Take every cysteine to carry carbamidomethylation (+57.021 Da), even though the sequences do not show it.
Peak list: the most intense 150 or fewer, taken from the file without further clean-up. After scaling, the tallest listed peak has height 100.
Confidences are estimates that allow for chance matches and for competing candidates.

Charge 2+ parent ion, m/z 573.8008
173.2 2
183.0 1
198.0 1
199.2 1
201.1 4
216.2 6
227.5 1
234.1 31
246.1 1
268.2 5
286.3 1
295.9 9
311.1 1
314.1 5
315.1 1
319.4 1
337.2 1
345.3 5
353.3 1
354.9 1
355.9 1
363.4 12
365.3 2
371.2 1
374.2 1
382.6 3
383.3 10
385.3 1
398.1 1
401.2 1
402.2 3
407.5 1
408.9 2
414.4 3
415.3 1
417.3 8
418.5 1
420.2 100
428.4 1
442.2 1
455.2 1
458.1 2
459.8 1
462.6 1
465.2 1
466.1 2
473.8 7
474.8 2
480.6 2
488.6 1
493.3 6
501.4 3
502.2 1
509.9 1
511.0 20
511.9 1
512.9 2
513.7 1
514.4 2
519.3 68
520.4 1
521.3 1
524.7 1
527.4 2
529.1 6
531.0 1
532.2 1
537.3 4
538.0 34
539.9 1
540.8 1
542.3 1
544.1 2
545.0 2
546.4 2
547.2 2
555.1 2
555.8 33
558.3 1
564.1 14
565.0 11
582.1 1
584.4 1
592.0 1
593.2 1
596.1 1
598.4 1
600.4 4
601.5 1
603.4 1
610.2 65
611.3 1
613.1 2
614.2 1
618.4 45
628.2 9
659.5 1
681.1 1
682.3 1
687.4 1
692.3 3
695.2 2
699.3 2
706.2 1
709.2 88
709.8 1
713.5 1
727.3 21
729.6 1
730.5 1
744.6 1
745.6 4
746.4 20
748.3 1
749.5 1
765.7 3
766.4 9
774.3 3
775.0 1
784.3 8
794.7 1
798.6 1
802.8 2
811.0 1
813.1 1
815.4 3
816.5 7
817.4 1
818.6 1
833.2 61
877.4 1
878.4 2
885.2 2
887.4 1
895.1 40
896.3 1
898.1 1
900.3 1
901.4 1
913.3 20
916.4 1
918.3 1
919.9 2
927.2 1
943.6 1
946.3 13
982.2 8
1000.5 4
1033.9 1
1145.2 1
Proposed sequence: EAISQVVGESK
Estimated probability: 0.99
Mods: none; Calculated monoisotopic mass: 1145.5928 Da; Bonds covered: 8 of 10; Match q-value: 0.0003
Ion assignments:
420.2: y4
519.3: y5
610.2: b6-H2O
833.2: y8
618.4: y6
234.1: y2
727.3: b7
913.3: b9
511.0: b5-H2O
746.4: y7
946.3: y9
363.4: y3
383.3: b4-H2O
766.4: b8-H2O
295.9: b3-H2O
628.2: b6
417.3: y8^2+
784.3: b8
473.8: y9^2+
529.1: b5
216.2: y2-H2O
345.3: y3-H2O
314.1: b3
201.1: b2
402.2: y4-H2O
815.4: y8-H2O
511.9: b5-H2O iso1
520.4: y5 iso1

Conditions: This one is from Oryza sativa. Sample conditions: material: undifferentiated cultured cells; extract: tryptic digest; fraction: IEF fraction 1. Digested with trypsin. Recorded on LTQ Orbitrap. MS2 resolution: low (0.5 m/z tolerance).